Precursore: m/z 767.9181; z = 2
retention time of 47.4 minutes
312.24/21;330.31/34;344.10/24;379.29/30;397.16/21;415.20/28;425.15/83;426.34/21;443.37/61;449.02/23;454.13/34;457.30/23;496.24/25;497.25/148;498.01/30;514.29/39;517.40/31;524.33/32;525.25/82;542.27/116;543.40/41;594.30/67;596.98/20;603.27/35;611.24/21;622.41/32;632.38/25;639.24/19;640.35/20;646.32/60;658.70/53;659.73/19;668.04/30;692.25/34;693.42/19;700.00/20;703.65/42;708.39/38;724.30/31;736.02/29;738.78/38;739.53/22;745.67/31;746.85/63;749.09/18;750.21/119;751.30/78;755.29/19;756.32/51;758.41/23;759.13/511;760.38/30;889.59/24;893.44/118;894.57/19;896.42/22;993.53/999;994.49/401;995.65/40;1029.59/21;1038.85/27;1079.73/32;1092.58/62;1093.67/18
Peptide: EAELVPHLETLQR
Estimated probability: 0.99
Mods: none; Formula: C67H111N19O22; Monoisotopic mass: 1533.8151 Da; Mass error: +4.3 ppm; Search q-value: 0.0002; Source protein: Ribonuclease R (rnr, A0A1E7YRK5); Precursor neutral mass: 1533.822 Da; Residues the ladder does not order: E1-L4, H7-L8, T10-R13
Identified fragments:
a_4: 415.20
b_4-H2O: 425.15
b_4-H2O isotope: 426.34
y_8++: 497.25
a_5: 514.29
y_4: 517.40
b_5-H2O: 524.33
b_5-NH3: 525.25
b_5: 542.27
b_5 isotope: 543.40
b_6: 639.24
y_5: 646.32
b_7-H2O: 758.41
p-H2O++: 759.13
b_8: 889.59
y_7: 896.42
y_8: 993.53
y_8 isotope: 994.49
y_9: 1092.58
y_9 isotope: 1093.67

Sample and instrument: Organism(s): Acidithiobacillus caldus. Conditions of this sample: strain: DSM 8584; genome: GCF_000175575.2; setting: axenic continuous culture, 38 °C; medium: Mackintosh basal salt medium with 5 mM potassium tetrathionate, pH 2.0. Enzyme used for proteolysis: trypsin. Mass spectrometer LTQ Orbitrap Elite, fragmentation CID. MS2 resolution: low (0.5 m/z tolerance).